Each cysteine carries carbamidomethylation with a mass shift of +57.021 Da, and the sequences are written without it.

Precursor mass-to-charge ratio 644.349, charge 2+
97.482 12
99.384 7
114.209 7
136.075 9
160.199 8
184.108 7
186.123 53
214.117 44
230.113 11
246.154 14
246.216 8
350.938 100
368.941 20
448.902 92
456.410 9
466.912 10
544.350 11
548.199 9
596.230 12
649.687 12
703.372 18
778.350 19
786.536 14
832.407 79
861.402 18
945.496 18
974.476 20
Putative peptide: QTLIETQVEAR
Conf.: very strong
Not ruled out: nothing close
Modified residues: none
Molecular formula: C54H94N16O20
Monoisotopic mass: 1286.6830 Da
Order not shown by the fragments: Q1-T2, T6-E9, A10-R11
Assignments: b2 230.113, y2 246.154, y6 703.372, y7 832.407, y8 945.496

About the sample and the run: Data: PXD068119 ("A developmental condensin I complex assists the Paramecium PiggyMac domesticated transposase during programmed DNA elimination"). The specimen is from Paramecium tetraurelia. The study asks how the Paramecium PiggyMac (Pgm) domesticated transposase and its PgmL partners are targeted during programmed DNA elimination. Proximity labelling proteomes of Pgm and PgmL4a revealed condensin I subunits, and immunoprecipitations of a developmental condensin tested its physical links to the cleavage machinery. The protease used was trypsin. Instrument | timsTOF Pro 2.